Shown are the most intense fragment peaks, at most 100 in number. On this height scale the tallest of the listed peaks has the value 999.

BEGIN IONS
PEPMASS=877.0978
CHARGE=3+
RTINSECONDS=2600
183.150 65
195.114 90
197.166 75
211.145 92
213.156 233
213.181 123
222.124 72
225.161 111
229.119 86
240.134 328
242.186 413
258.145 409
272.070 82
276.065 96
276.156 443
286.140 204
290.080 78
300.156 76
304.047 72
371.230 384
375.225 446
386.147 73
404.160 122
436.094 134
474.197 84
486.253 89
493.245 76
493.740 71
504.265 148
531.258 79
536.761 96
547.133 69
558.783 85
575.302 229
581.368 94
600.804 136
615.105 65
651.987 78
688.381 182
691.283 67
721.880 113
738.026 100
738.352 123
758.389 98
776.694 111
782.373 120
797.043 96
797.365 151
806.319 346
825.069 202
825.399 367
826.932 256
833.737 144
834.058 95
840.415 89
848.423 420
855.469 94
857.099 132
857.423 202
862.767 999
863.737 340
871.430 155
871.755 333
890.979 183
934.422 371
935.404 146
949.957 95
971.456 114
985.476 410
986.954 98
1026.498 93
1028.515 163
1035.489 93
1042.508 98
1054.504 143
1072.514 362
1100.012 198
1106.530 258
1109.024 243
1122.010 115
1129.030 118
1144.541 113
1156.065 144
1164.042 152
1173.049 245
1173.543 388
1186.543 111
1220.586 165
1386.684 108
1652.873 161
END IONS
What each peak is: 276.156 is y2 | 375.225 is y3 | 504.265 is y4 | 575.302 is y5 | 688.381 is y6 | 848.423 is y7 | 985.476 is y8 | 493.245 is y8 2+ | 1072.514 is y9 | 536.761 is y9 2+ | 600.804 is y10 2+ | 721.880 is y12 2+ | 1652.873 is y14 | 826.932 is y14 2+ | 242.186 is b2 | 371.230 is b3 | 531.258 is b4 | 691.283 is b5 | 806.319 is b6 | 1186.543 is b9 | 258.145 is y2-H2O | 486.253 is y4-H2O | 1054.504 is y9-H2O | 225.161 is b2-NH3 | 300.156 is int. AEV | 436.094 is int. C[+57.0215]C[+57.0215]D | 581.368 is int. PLLEK
Interpretation: LKEC[+57.0215]C[+57.0215]DK[+42.0106]PLLEKSHC[+57.0215]IAEVEK picked at isotope +1
Estimated probability: 0.75
Competing matches: LKEC[+57.0215]C[+57.0215]DKPLLEK[+42.0106]SHC[+57.0215]IAEVEK picked at isotope +1 (0.20)
The doubt is over which residue is modified.
Precursor neutral mass: 2628.272 Da (M+1 peak)

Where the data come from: Taxon: Homo sapiens. The study follows how protein lysine acetylation changes as human SGBS preadipocytes differentiate into mature adipocytes. Cells were sampled at the start of differentiation (day 0), at an intermediate stage (day 6) and at the end (day 12), in triplicate. Acetylated peptides were enriched and measured by label-free proteomics alongside the complementary proteome. Experimental condition: strain: SGBS; material: differentiating adipocytes (cells); treatment: adipogenic differentiation; extract: acetyl-lysine immunoaffinity enriched peptides. Proteins were cut into peptides with trypsin. What were the spectra measured on? Q Exactive HF.